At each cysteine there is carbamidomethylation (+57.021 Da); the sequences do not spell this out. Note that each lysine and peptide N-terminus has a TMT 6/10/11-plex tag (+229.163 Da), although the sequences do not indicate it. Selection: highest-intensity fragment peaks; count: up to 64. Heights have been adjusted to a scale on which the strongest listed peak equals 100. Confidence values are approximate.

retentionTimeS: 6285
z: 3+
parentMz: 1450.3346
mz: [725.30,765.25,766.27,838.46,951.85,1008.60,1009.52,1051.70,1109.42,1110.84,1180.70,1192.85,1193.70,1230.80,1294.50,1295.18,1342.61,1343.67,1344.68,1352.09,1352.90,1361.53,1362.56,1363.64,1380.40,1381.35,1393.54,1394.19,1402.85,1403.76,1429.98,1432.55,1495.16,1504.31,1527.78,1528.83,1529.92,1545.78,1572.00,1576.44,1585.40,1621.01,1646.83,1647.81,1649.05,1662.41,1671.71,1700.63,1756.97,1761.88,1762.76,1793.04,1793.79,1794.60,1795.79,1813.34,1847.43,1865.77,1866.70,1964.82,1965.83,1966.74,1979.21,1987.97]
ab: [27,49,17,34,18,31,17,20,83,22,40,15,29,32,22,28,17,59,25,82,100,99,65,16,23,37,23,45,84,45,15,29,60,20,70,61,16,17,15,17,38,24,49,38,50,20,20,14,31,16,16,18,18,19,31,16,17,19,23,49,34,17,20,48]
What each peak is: 725.30 [y4] | 765.25 [b4] | 766.27 [b4 isotope] | 838.46 [y5] | 1008.60 [y7] | 1009.52 [y7 isotope] | 1051.70 [b17(2+)] | 1109.42 [b18(2+) or y8] | 1180.70 [y9] | 1192.85 [y18(2+)] | 1294.50 [b21(2+)] | 1342.61 [y21-18(2+)] | 1343.67 [y10] | 1344.68 [y10 isotope] | 1352.09 [b22(2+) or y21(2+)] | 1361.53 [b9] | 1362.56 [b9 isotope] | 1393.54 [b23-18(2+)] | 1402.85 [b23(2+)] | 1432.55 [b10] | 1495.16 [y25(2+)] | 1545.78 [y11] | 1585.40 [b25(2+)] | 1621.01 [b26(2+)] | 1646.83 [y12] | 1647.81 [y12 isotope] | 1662.41 [y28(2+) or b27-18(2+)] | 1671.71 [b27(2+)] | 1761.88 [y13] | 1762.76 [y13 isotope] | 1793.04 [y30(2+)] | 1847.43 [b31-18(2+)] | 1865.77 [b15] | 1866.70 [b15 isotope] | 1964.82 [b16] | 1965.83 [b16 isotope]
Proposed sequence: YQEDTCYGDAGSAFAVHDLEEDTW[Oxidation]YATGILSFDK
Est. probability: 0.75
Alternatives: none in contention
Precursor neutral mass: 4347.982 Da

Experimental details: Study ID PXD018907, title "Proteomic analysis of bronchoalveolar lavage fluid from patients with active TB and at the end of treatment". Sample origin: Homo sapiens. Experimental condition: material: bronchoalveolar lavage fluid supernatant; mixed groups: active TB pretreatment and end of treatment in one TMT set; extract: albumin and IgG depleted, C18 StageTip fractionated peptides; fraction: fraction 5. Enzyme used for proteolysis: trypsin. Data were collected with CID fragmentation on Orbitrap Fusion Lumos. Fragments were measured at unit resolution, so match them within 0.5 m/z.